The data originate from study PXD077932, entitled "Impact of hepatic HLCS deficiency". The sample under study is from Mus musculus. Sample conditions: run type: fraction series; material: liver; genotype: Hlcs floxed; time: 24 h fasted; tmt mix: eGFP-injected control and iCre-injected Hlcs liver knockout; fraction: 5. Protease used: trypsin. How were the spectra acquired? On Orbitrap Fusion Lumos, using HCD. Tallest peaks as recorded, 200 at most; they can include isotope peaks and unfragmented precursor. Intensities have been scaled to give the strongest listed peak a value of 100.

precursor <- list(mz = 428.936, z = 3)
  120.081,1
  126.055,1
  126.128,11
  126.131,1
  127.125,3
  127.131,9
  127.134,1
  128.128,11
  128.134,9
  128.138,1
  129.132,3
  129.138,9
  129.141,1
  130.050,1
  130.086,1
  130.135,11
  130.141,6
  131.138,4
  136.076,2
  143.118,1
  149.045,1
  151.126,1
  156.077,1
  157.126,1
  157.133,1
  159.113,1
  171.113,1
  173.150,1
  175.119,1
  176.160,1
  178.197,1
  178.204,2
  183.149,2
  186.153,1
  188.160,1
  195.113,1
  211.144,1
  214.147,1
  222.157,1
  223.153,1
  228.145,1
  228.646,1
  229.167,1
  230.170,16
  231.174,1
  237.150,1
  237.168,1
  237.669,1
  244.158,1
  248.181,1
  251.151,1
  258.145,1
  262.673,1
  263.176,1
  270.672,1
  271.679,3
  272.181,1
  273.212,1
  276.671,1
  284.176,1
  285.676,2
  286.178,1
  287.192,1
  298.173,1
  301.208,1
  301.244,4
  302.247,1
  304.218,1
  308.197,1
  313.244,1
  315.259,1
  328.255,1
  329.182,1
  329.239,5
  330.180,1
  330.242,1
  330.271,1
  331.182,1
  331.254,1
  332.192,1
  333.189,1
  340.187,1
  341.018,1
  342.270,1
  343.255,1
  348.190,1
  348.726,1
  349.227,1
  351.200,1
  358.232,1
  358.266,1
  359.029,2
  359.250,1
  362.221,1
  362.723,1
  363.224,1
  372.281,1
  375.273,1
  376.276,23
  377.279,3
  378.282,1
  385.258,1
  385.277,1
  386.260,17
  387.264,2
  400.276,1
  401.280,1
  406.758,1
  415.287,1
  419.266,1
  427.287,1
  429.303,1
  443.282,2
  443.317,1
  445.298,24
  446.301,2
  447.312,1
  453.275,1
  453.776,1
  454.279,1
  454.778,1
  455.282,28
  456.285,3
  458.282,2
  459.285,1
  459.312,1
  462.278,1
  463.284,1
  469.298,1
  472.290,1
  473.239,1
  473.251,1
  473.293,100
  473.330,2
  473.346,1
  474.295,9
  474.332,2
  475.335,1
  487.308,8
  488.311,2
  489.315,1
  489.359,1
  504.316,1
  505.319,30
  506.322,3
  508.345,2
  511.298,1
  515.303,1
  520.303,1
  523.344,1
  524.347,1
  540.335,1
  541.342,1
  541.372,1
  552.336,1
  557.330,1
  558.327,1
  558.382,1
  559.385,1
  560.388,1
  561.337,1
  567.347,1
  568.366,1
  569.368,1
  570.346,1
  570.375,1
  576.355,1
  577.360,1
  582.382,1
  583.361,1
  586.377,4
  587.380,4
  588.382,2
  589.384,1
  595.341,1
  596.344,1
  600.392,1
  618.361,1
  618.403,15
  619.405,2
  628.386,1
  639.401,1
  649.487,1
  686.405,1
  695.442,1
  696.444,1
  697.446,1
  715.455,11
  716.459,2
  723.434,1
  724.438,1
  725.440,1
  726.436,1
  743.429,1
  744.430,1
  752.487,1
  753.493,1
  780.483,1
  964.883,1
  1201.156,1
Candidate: [TMT6plex]-VGSPPLEK[TMT6plex] (99%)
Monoisotopic mass: 1283.7855 Da | Matched intensity: 83% | Bond coverage: 7 of 7 | Organism: Mus musculus | Residues whose order the peaks leave open: none
Identified fragments: 473.293: b3, 505.319: y2, 455.282: b3-H2O, 445.298: a3, 376.276: y1, 386.260: b2, 230.170: tag ion, 618.403: y3, 126.128: reporter ion, 715.455: y4, 130.135: reporter ion, 128.128: reporter ion, 128.134: reporter ion, 474.295: b3 M+1, 127.131: reporter ion, 129.138: reporter ion, 487.308: y2-H2O, 130.141: reporter ion, 329.239: b1, 131.138: reporter ion, 301.244: a1, 506.322: y2 M+1, 127.125: reporter ion, 377.279: y1 M+1, 129.132: reporter ion, 456.285: b3-H2O M+1, 488.311: y2-H2O M+1, 619.405: y3 M+1, 183.149: int. PL-CO, 716.459: y4 M+1, 446.301: a3 M+1, 387.264: b2 M+1, 752.487: a6, 358.266: a2, 697.446: y4-H2O, 231.174: tag ion M+1, 358.232: y4++, 211.144: int. PL, 359.250: y1-NH3, 570.346: b4, 600.392: y3-H2O, 406.758: y5++, 780.483: b6, 340.187: int. PLE, 552.336: b4-H2O, 489.315: y2-H2O M+2, 330.242: b1 M+1, 244.158: y2-H2O++, 378.282: y1 M+2, 128.138: reporter ion, 195.113: int. PP, 126.131: reporter ion, 349.227: y4-H2O++, 753.493: a6 M+1, 308.197: int. PPL, 302.247: a1 M+1, 129.141: reporter ion, 127.134: reporter ion